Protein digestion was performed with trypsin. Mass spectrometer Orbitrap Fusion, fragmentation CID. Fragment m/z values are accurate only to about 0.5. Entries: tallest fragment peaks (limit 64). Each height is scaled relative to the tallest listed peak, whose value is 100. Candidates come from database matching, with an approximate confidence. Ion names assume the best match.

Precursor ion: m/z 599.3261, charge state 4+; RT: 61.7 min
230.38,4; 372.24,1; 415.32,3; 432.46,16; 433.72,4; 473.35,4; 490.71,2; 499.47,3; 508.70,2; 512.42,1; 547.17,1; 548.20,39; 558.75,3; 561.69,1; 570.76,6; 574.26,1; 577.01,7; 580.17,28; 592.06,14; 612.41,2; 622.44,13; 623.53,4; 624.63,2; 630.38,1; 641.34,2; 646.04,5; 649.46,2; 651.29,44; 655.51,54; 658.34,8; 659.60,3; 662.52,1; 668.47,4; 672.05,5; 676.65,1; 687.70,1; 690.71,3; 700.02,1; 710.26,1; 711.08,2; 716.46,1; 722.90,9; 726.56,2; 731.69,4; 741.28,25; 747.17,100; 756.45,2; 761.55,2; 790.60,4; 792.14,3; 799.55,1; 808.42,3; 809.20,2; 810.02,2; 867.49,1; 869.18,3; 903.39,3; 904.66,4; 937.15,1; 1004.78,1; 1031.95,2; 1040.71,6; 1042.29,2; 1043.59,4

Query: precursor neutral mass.
2393.275 Da, found by subtracting 1.00728 from the m/z and multiplying the difference by 4.

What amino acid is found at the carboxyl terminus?
Arginine, i.e. R.

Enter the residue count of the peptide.
Residues: 13.

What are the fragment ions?
mz,ion
432.46,y3 +PC(cam)R
658.34,y5 +PE
651.29,y8++ +VWK(tmt)
592.06,y10+++ +K(tmt)D
622.44,b3 +(tmt)-YND
548.20,b5++ +K(tmt)D
690.71,b7++ +VW
869.18,b8++ +K(tmt)
655.51,b10+++ +PE
415.32,y3-NH3
623.53,b3 isotope

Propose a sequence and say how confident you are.
(tmt)-YNDK(tmt)DVWK(tmt)PEPC(cam)R
Estimated confidence: 0.98

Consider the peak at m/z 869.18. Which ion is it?
Assignment for m/z 869.18: b8++, i.e. the first 8 residues (YNDKDVWK), charge 2+.

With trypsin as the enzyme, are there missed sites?
1 (after K4).